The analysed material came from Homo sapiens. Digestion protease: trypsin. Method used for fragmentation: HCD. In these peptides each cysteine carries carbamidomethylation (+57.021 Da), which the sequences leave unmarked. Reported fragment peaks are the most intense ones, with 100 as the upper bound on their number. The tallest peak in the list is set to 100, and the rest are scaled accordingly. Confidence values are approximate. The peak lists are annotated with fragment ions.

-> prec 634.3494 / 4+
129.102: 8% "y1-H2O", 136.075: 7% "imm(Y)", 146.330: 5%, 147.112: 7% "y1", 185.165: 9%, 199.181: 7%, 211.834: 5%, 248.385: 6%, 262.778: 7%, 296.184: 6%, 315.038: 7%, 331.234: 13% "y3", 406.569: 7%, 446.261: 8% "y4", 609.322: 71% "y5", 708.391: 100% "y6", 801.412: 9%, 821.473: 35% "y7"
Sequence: YRAITSAYYRGAVGALLVYDIAK
Match confidence: fairly high, 90%
Alternative assignments: none
PTMs: none
Elemental formula: C118H184N30O32
Monoisotopic mass: 2533.3693 Da
Bonds covered: 6 of 22
Residues whose order the peaks leave open: Y1-L16, I21-A22